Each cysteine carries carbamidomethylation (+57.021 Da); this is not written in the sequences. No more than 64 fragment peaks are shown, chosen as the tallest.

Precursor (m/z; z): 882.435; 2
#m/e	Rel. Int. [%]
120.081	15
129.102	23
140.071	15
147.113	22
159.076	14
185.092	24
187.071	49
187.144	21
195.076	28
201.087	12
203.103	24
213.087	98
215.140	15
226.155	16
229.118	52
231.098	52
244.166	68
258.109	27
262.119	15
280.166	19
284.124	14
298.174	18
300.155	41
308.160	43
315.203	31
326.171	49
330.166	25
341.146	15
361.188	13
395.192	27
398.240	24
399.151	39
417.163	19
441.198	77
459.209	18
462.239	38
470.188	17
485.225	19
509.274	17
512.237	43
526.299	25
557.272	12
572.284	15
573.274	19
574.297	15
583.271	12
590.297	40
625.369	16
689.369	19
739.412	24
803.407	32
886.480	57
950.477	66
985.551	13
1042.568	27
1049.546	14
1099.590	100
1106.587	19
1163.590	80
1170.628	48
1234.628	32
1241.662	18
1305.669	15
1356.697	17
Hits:
1. ETIDAAGGVFNVQM[Oxidation]APK [almost certain, 99%]
Modifications: oxidation on M14 | Molecular formula: C76H122N20O26S | Calculated monoisotopic mass: 1762.8560 Da | Bonds covered: 13 of 16 | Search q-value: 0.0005 | From protein: Eukaryotic translation initiation factor 2 subunit 1 (LOC118277519, Q8I6Y8) | Location: 258-274 | Species: Spodoptera frugiperda | Observed mass: 1762.855 Da | Order not fixed by the main ion series: E1-T2, I3-D4
Peak annotations: 147.113 y1 +K; 244.166 y2 +P; 315.203 y3 +A; 462.239 y4 +M[Oxidation]; 590.297 y5 +Q; 689.369 y6 +V; 803.407 y7 +N; 950.477 y8 +F; 1049.546 y9 +V; 1163.590 y11 +GG; 1234.628 y12 +A; 1305.669 y13 +A; 231.098 b2 +ET; 459.209 b4 +ID; 129.102 y1-H2O; 226.155 y2-H2O; 298.174 y3-NH3; 398.240 y4-CH4SO; 526.299 y5-CH4SO; 573.274 y5-NH3; 625.369 y6-CH4SO; 739.412 y7-CH4SO; 886.480 y8-CH4SO; 985.551 y9-CH4SO; 1042.568 y10-CH4SO; 1099.590 y11-CH4SO; 1170.628 y12-CH4SO; 1241.662 y13-CH4SO; 1356.697 y14-CH4SO; 213.087 b2-H2O; 326.171 b3-H2O; 441.198 b4-H2O; 512.237 b5-H2O; 583.271 b6-H2O; 203.103 a2; 159.076 DA-CO internal; 187.071 DA internal; 187.144 TI-CO internal; 215.140 TI internal; 229.118 ID internal; 258.109 DAA internal; 262.119 FN internal; 300.155 IDA internal; 330.166 TID internal; 361.188 VFN internal; 120.081 imm. F

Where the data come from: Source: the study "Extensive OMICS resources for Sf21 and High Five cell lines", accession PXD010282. Species listed for the study: Spodoptera frugiperda and Trichoplusia ni. Sample details: strain: Sf21; material: cells; extract: tryptic peptides, high pH reversed-phase prefractionated; method: MaxQuant Andromeda peak list, HCD FTMS. For digestion, trypsin was used. Fragment m/z values are singly charged equivalents where a charge could be assigned, and as recorded otherwise.